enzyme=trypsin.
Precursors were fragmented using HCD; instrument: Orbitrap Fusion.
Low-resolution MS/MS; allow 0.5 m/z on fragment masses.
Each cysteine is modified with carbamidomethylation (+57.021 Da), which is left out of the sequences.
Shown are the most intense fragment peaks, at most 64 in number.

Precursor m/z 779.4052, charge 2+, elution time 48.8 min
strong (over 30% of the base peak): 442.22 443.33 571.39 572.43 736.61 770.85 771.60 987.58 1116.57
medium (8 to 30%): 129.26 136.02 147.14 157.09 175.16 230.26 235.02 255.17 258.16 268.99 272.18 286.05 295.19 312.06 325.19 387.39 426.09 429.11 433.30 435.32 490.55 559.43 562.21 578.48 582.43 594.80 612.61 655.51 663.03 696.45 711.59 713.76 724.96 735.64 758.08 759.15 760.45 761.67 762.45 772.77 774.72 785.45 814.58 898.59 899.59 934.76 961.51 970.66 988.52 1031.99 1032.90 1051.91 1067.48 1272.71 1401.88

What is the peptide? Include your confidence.
REPNYLVDEIGPR
Certainty: very strong
Close rivals: -

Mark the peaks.
129.26	a1
136.02	imm(Y)
157.09	y1-18
175.16	y1
255.17	y2-17
258.16	a2
272.18	y2
286.05	b2
387.39	b6^2
442.22	y4
571.39	y5
572.43	y5 isotope
770.85	precursor-18^2
785.45	y7
898.59	y8
899.59	y8 isotope
987.58	b8
988.52	b8 isotope
1116.57	b9
1272.71	y11
1401.88	y12

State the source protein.
Catalase-related peroxidase (KEC54_13030, A0AAX3WPH9), residues 227 to 239 (not unique: other genes encoding it, 2).

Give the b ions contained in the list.
b2, b6, b8 and b9.

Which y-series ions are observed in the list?
y1, y2, y4, y5, y7, y8, y11 and y12.

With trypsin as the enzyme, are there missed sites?
1 missed, following R1.